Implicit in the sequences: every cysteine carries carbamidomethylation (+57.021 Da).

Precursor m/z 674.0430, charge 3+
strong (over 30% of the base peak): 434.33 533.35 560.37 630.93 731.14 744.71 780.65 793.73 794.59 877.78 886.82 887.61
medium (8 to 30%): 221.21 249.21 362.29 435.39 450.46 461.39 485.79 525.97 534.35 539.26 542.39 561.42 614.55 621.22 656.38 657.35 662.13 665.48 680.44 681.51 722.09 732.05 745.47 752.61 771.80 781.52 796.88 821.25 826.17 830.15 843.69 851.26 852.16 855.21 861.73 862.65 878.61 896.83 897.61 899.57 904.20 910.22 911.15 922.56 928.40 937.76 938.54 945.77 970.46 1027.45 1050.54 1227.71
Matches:
* TFLVVPELAQELFVWTK (confident, 99%)
Monoisotopic mass: 2019.1081 Da | Error: -0.5 ppm
What each peak is:
mz,ion
731.14,y12++
886.82,y15++
793.73,b14++ or y6
560.37,b5
434.33,y3
780.65,y13++
744.71,b13++
533.35,y4
937.76,b16++
461.39,b4
680.44,y5
922.56,y7
662.13,b12-H2O++
830.15,y14++
614.55,b11++
525.97,y8++
899.57,b8
435.39,y3 isotope
542.39,b5-H2O
1050.54,y8
681.51,y5 isotope
534.35,y4 isotope
450.46,b8++
221.21,a2
485.79,b9++
362.29,b3
249.21,b2
1227.71,b11

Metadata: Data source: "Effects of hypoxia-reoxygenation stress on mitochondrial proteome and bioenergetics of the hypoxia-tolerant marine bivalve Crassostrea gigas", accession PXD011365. The analysed material came from Magallana gigas. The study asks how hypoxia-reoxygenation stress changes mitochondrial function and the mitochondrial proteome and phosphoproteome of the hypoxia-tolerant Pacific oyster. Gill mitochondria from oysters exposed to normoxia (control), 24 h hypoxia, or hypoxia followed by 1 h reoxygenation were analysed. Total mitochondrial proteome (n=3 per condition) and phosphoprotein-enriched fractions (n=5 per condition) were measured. Cleavage enzyme: trypsin. The fragment scans are low resolution (about ±0.5 m/z).